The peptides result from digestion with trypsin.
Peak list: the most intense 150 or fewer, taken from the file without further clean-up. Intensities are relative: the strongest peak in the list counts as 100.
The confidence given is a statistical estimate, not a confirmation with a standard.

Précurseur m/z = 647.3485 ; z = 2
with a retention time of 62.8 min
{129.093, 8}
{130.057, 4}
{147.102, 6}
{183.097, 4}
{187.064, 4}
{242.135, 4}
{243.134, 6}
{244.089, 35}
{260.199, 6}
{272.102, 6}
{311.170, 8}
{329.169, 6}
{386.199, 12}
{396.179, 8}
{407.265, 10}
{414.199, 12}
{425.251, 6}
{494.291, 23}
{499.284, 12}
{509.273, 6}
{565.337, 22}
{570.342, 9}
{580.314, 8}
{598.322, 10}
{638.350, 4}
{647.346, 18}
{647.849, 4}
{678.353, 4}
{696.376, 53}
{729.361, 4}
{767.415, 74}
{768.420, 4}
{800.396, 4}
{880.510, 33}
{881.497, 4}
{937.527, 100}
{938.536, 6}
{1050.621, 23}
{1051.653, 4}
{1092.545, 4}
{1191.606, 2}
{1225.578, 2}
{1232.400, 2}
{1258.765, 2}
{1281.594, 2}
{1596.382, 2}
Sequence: GGELGLAMASFLK - 99%
Molecular formula: C58H96N14O17S; Mass error: +2.0 ppm; Backbone bonds with an ion: 9 of 12; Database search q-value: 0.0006; Neutral mass: 1292.682 Da; Residues whose order the peaks leave open: G1-E3, L12-K13
Peak assignments: 243.134: int. EL, 244.089: b3, 260.199: y2, 386.199: a5, 396.179: b5-H2O, 407.265: y3, 414.199: b5, 494.291: y4, 509.273: b6-H2O, 565.337: y5, 580.314: b7-H2O, 598.322: b7, 638.350: prec-H2O++, 647.346: prec++, 647.849: prec++ M+1, 678.353: y6-H2O, 696.376: y6, 729.361: b8, 767.415: y7, 768.420: y7 M+1, 800.396: b9, 880.510: y8, 937.527: y9, 938.536: y9 M+1, 1050.621: y10